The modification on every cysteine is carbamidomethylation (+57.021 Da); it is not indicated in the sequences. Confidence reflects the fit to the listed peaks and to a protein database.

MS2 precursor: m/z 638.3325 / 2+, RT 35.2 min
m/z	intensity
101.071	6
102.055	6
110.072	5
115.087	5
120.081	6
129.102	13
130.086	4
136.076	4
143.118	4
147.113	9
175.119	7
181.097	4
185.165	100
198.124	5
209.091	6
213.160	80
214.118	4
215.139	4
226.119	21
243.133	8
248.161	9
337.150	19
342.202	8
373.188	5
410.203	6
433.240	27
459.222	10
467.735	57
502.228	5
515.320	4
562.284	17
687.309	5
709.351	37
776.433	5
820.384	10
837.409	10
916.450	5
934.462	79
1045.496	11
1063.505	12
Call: VLEPQFEGQTK
ID confidence: 99%
Close rivals: n/a
PTMs: none; Calculated mass: 1274.6507 Da; Precursor mass error: -0.2 ppm; Share of listed intensity explained: 90%; Backbone bonds with an ion: 8 of 10; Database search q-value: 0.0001; Precursor neutral mass: 1274.650 Da
Assignments: imm Q (101.071), imm E (102.055), imm F (120.081), y(1)-H2O (129.102), y(1)-NH3 (130.086), y(1) (147.113), a(2) (185.165), int. PQ-CO (198.124), b(2) (213.160), int. LE-CO (215.139), int. PQ (226.119), int. LE (243.133), y(2) (248.161), b(3) (342.202), int. PQF (373.188), y(7)-H2O²⁺ (410.203), y(4) (433.240), y(8)-NH3²⁺ (459.222), y(8)²⁺ (467.735), int. EPQF (502.228), y(5) (562.284), int. PQFEGQ (687.309), y(6) (709.351), y(7)-NH3 (820.384), y(7) (837.409), y(8)-H2O (916.450), y(8) (934.462), y(9)-H2O (1045.496), y(9) (1063.505)

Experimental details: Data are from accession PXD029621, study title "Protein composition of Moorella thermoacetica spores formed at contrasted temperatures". The sample material stems from Moorella thermoacetica ATCC 39073. Experimental condition: strain: ATCC 39073; material: spores; treatment: sporulation at 55 °C; medium: meat liver agar; extract: total spore protein extract. Digestion protease: trypsin. Instrument: Exactive Plus; fragmentation: HCD.